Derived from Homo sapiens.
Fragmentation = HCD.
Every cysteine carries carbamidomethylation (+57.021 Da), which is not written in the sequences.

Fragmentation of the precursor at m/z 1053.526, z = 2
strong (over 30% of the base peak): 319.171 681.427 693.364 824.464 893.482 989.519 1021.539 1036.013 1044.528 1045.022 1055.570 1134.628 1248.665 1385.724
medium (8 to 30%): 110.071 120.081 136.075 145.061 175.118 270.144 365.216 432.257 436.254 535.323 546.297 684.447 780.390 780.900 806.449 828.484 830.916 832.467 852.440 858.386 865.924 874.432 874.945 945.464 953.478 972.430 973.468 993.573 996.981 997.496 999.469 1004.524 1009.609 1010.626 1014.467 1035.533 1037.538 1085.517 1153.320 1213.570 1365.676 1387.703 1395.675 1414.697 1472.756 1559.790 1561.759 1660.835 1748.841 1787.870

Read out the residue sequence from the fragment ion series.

The precursor, m/z 1053.526 with charge state 2+, has neutral mass 2105.037 Da.

y-ion series, C-terminus onward, starting at 19.018 (water plus a proton):
y1 175.118: +156.100 = R
y3 319.171: +144.053 = a gap that could be G + S
y4 432.257: +113.086 = L/I
y5 546.297: +114.040 = N
y6 693.364: +147.067 = F
y7 806.449: +113.085 = L/I
y8 893.482: +87.033 = S
y9 1021.539: +128.057 = Q
y10 1134.628: +113.089 = L/I
y11 1248.665: +114.037 = N
y12 1385.724: +137.059 = H
y13 1472.756: +87.032 = S
y14 1559.790: +87.034 = S
y15 1660.835: +101.045 = T
From the last y ion to the intact peptide (MH+): 445.21 = a gap, not read here

b ions in order from the N-terminus, measured from a proton (1.007):
b ion 858.386: +857.379 = a gap, not read here
b ion 972.430: +114.044 = N
b ion 1085.517: +113.087 = L/I
b ion 1213.570: +128.053 = Q
b ion 1787.870: +574.300 = a gap, not read here
Subtract the last b ion from the whole peptide (MH+, less water): 300.16 = a gap, not read here

Together the steps give (445.21 Da)TSSHNLQSLFNL(144.053 Da)R, with each open stretch written as its mass. Read L as L or I.

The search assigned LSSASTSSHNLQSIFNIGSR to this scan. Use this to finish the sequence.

The gap of 445.21 is LSSAS, calculated 445.217.
The gap of 144.053 is GS, calculated 144.053.
Its calculated mass is 2105.050 Da, and the precursor gives 2105.037.

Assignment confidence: 99%
Annotated peaks: immonium H = 110.071 | immonium F = 120.081 | int(GS) = 145.061 | y1 = 175.118 | b3-18 = 270.144 | y3 = 319.171 | y4 = 432.257 | y5 = 546.297 | y6 = 693.364 | y14(2+) = 780.390 | y7 = 806.449 | y15(2+) = 830.916 | b9 = 858.386 | y16-17(2+) = 865.924 | y16(2+) = 874.432 | y8 = 893.482 | y18(2+) = 953.478 | b10 = 972.430 | y19(2+) = 996.981 | y9-17 = 1004.524 | y9 = 1021.539 | parent-18(2+) = 1044.528 | parent-17(2+) = 1045.022 | b11 = 1085.517 | y10 = 1134.628 | b12 = 1213.570 | y11 = 1248.665 | y12 = 1385.724 | b14-18 = 1395.675 | y13 = 1472.756 | y14 = 1559.790 | y15 = 1660.835 | b17 = 1787.870